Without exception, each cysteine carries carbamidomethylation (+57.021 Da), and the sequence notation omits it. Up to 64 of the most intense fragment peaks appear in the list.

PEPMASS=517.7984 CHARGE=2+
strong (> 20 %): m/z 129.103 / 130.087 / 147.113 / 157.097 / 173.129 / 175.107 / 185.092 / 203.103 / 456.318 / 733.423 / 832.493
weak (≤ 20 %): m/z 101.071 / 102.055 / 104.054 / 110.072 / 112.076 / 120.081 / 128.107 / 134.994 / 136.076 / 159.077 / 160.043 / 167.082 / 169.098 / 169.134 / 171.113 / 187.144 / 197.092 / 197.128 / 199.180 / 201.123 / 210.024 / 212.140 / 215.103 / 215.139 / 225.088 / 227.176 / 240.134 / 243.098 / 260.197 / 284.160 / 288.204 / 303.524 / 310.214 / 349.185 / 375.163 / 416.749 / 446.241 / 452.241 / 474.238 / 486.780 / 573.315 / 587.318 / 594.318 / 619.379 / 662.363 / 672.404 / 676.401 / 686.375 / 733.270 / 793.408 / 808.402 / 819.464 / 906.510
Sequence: TTVGGYPVIK
How sure: confident
PTMs: none; Chemical formula: C48H79N11O14; Calculated monoisotopic mass: 1033.5808 Da; Error: +1.4 ppm; Explained intensity: 69%; Neutral mass: 1033.582 Da
Marked peaks:
y1-H2O: 129.103
y1-NH3: 130.087
immonium Y: 136.076
y1: 147.113
internal VG: 157.097
internal PV-CO: 169.134
internal TV-CO: 173.129
a2: 175.107
b2-H2O: 185.092
internal PV: 197.128
internal TV: 201.123
b2: 203.103
y2: 260.197
b3-H2O: 284.160
internal PVI: 310.214
y8++: 416.749
y4: 456.318
y5: 619.379
y6: 676.401
y7: 733.423
y8: 832.493

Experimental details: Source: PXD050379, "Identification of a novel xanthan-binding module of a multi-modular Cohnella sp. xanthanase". The sample was prepared from Cohnella sp. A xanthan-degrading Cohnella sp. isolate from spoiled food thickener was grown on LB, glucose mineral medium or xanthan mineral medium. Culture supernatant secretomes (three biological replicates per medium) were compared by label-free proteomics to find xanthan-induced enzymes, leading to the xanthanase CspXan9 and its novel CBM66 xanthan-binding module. Experimental condition: strain: 56 VKM B-36720; genome: JAZDQE000000000; material: culture supernatant (secretome); extract: in-gel tryptic digest. The peptides come from proteins digested with trypsin. Fragmentation: HCD; instrument: Q Exactive HF.